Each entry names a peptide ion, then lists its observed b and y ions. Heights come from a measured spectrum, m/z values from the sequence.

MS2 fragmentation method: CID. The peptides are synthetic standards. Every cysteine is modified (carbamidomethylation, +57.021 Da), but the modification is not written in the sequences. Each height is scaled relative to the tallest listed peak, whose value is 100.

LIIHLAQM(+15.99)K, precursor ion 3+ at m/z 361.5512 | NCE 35
147.1128;2 (y1), 147.5777;2 (y2(2+)), 211.6070;2 (y3(2+)), 227.1754;100 (b2), 239.1628;4 (b4(2+))
247.1256;1 (y4(2+)), 294.1482;3 (y2), 303.6676;20 (y5(2+)), 331.2234;5 (b6(2+)), 340.2595;41 (b3)
372.1971;1 (y6(2+)), 395.2527;1 (b7(2+)), 422.2068;9 (y3), 468.7704;1 (b8(2+)), 477.3184;16 (b4)
493.2439;23 (y4), 590.4025;1 (b5), 606.3279;50 (y5), 661.4396;1 (b6), 743.3868;3 (y6)
789.4981;1 (b7), 856.4709;1 (y7)

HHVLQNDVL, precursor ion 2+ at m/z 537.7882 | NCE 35
231.1703;3 (y2), 244.1424;1 (b4(2+)), 275.1251;2 (b2), 308.1717;1 (b5(2+)), 346.1973;1 (y3)
365.1932;1 (b6(2+)), 374.1935;2 (b3), 422.7067;91 (b7(2+)), 460.2402;2 (y4), 469.2587;1 (y8(2+))
472.2408;100 (b8(2+)), 487.2776;5 (b4), 588.2988;3 (y5), 615.3362;6 (b5), 701.3828;2 (y6)
729.3791;2 (b6), 800.4512;1 (y7), 844.4060;21 (b7), 937.5101;1 (y8), 943.4744;4 (b8)

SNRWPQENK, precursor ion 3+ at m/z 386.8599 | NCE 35
131.0815;1 (y2(2+)), 147.1128;5 (y1), 179.5953;2 (b3(2+)), 195.6028;1 (y3(2+)), 202.0822;20 (b2)
261.1557;22 (y2), 272.6350;72 (b4(2+)), 308.1585;62 (y5(2+)), 321.1613;33 (b5(2+)), 358.1833;15 (b3)
390.1983;4 (y3), 401.1981;9 (y6(2+)), 449.7119;22 (b7(2+)), 479.2487;100 (y7(2+)), 506.7334;20 (b8(2+))
518.2569;35 (y4), 536.2701;37 (y8(2+)), 544.2626;36 (b4), 615.3097;65 (y5), 641.3154;2 (b5)
769.3740;1 (b6), 801.3890;1 (y6), 898.4166;1 (b7)

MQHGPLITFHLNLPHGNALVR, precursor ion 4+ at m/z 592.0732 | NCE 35
175.1190;1 (y1), 194.1394;1 (y3(2+)), 199.0863;1 (b3(2+)), 256.1488;1 (y7(3+)), 260.1064;4 (b2)
274.1874;1 (y2), 276.1234;1 (b5(2+)), 288.4997;1 (y8(3+)), 315.1901;1 (y6(2+)), 326.1944;1 (y9(3+))
364.2087;1 (y10(3+)), 383.7196;1 (y7(2+)), 387.2714;1 (y3), 388.1991;3 (b10(3+)), 389.2074;2 (b7(2+))
397.1653;5 (b3), 401.9034;1 (y11(3+)), 425.8937;1 (b11(3+)), 432.2459;4 (y8(2+)), 439.7313;1 (b8(2+))
447.5897;6 (y12(3+)), 454.1867;2 (b4), 458.3085;2 (y4), 488.7880;1 (y9(2+)), 496.6125;5 (y13(3+))
501.6028;1 (b13(3+)), 530.2950;7 (y14(3+)), 545.8094;8 (y10(2+)), 551.2395;2 (b5), 567.9897;4 (y15(3+))
572.3515;4 (y5), 579.6400;5 (b15(3+)), 598.6471;1 (b16(3+)), 602.3515;6 (y11(2+)), 605.6844;2 (y16(3+))
629.3729;10 (y6), 636.6614;1 (b17(3+)), 638.0354;14 (y17(3+)), 638.3370;14 (b11(2+)), 657.0425;39 (y18(3+))
660.3405;1 (b18(3+)), 664.3235;1 (b6), 670.8809;14 (y12(2+)), 695.3585;2 (b12(2+)), 698.0352;3 (b19(3+))
702.7288;100 (y19(3+)), 731.0580;1 (b20(3+)), 744.4152;5 (y13(2+)), 745.4150;3 (y20(3+)), 751.9005;5 (b13(2+))
766.4318;4 (y7), 777.4076;3 (b7), 794.9390;9 (y14(2+)), 800.4269;3 (b14(2+)), 851.4810;2 (y15(2+))
863.4846;6 (y8), 868.9563;1 (b15(2+)), 878.4553;2 (b8), 897.4670;1 (b16(2+)), 908.0230;1 (y16(2+))
954.4885;1 (b17(2+)), 976.5687;1 (y9), 985.0602;2 (y18(2+)), 990.0071;1 (b18(2+)), 1025.5237;1 (b9)
1046.5491;1 (b19(2+)), 1053.5896;1 (y19(2+)), 1090.6116;1 (y10), 1117.6189;1 (y20(2+)), 1203.6957;1 (y11)
1275.6666;1 (b11), 1588.8707;1 (y14)

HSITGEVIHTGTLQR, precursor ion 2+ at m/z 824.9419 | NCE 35
303.1775;2 (y2), 338.1823;10 (b3), 416.2616;4 (y3), 419.2269;1 (b8(2+)), 439.2299;6 (b4)
463.2643;1 (y8(2+)), 496.2514;4 (b5), 512.7985;3 (y9(2+)), 517.3093;6 (y4), 538.2802;1 (b10(2+))
566.7909;1 (b11(2+)), 574.3307;41 (y5), 577.3198;1 (y10(2+)), 605.8306;3 (y11(2+)), 617.3148;2 (b12(2+))
625.2940;21 (b6), 656.3544;9 (y12(2+)), 675.3784;64 (y6), 712.8964;40 (y13(2+)), 724.3624;44 (b7)
737.8860;3 (b14(2+)), 756.4125;66 (y14(2+)), 812.4373;98 (y7), 837.4465;39 (b8), 925.5214;100 (y8)
974.5054;39 (b9), 1024.5898;62 (y9), 1075.5531;22 (b10), 1132.5746;5 (b11), 1153.6324;22 (y10)
1210.6538;61 (y11), 1233.6222;3 (b12), 1311.7015;85 (y12), 1346.7063;4 (b13), 1424.7856;43 (y13)
1474.7649;13 (b14), 1511.8176;11 (y14)